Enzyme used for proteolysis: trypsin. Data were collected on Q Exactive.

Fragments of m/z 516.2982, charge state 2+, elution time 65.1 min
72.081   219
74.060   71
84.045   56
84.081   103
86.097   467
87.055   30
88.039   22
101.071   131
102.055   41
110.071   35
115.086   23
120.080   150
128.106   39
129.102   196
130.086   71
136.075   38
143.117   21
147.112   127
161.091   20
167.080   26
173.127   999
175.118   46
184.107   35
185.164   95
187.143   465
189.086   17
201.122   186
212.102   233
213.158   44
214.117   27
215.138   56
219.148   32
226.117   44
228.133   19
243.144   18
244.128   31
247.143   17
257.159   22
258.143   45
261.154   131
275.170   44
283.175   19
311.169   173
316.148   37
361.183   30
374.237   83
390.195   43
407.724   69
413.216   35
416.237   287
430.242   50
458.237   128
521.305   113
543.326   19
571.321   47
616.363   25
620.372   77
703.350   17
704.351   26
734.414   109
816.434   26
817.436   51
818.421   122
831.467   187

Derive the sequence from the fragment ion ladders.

Converting the precursor at m/z 516.2982 (2+) to neutral mass gives 1030.582 Da.

From a start of water plus a proton (19.018), the y ions read from the C-terminal end:
y1 147.112: +128.094 = K
y2 261.154: +114.042 = N
y3 374.237: +113.083 = L/I
y4 521.305: +147.068 = F
y5 620.372: +99.067 = V
y6 734.414: +114.042 = N
y7 831.467: +97.053 = P
What is left from the last y ion to MH+: 200.12 = a gap that could be L/I + S, or T + V

These singly charged ions give only part of the sequence: [gap 200.12]PNVFLNK. L is written for L/I.

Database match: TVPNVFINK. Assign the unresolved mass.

TV weighs 200.116, for the gap of 200.12.
Peptide mass: 1030.581 Da (calculated).

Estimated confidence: 99%
Fragment assignments: 72.081 imm. V; 74.060 a1; 84.081 imm. K-NH3; 86.097 imm. L/I; 87.055 imm. N; 120.080 imm. F; 129.102 y1-H2O; 130.086 y1-NH3; 147.112 y1; 173.127 a2; 184.107 int. PN-CO; 201.122 b2; 212.102 int. PN; 214.117 int. NV; 219.148 int. VF-CO; 228.133 int. IN; 243.144 y2-H2O; 244.128 y2-NH3; 247.143 int. VF; 261.154 y2; 311.169 int. VPN; 361.183 int. NVF; 374.237 y3; 407.724 y7-NH3^2+; 416.237 y7^2+; 458.237 int. PNVF; 521.305 y4; 571.321 int. PNVFI; 620.372 y5; 734.414 y6; 831.467 y7